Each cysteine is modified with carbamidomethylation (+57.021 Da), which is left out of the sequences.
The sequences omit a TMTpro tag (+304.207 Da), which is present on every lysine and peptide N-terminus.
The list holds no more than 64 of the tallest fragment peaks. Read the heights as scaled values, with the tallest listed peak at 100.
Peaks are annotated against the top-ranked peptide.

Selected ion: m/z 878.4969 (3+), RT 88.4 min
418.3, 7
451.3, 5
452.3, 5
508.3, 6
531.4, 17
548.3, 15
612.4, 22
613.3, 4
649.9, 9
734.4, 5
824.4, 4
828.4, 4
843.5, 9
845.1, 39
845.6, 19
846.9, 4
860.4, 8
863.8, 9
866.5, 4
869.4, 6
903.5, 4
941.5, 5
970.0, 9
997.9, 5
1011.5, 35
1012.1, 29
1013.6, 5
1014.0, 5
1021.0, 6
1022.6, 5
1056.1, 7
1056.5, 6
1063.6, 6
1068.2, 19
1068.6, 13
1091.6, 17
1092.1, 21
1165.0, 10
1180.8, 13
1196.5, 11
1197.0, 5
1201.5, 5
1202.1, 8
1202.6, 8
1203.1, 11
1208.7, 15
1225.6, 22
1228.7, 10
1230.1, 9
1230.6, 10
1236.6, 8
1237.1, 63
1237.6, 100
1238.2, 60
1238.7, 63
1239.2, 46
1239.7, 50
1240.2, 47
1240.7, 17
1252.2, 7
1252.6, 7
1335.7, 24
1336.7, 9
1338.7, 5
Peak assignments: y5 612.4; y7 +SE 828.4; y8 +L 941.5; y12 1335.7; y17^2+ 970.0; y19^2+ +AT 1056.1; y20^2+ +A 1092.1; b9^2+ 649.9; b14^2+ 903.5; b16^2+ +SE 1011.5; b17^2+ +L 1068.2; b19^2+ +PQ 1180.8; b20^2+ +V 1230.6; y5 isotope 613.3; y12 isotope 1336.7
Top hit: FAATFTAQRPSPLLSELPQVR (very strong)
Modifications: only the fixed ones
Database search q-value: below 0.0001
Protein: Malonyl CoA-acyl carrier protein transacylase (KY5_7336, A0A291QLK1)
Species: Streptomyces formicae
Order not fixed by the main ion series: A3-T4, F5-R9, P10-L13, S15-E16, P18-Q19

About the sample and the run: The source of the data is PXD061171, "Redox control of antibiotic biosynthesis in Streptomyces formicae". Origin (species): Streptomyces formicae. Digestion: trypsin. The instrument in this experiment was Orbitrap Eclipse; ions were fragmented by CID. The fragment scans are low resolution (about ±0.5 m/z).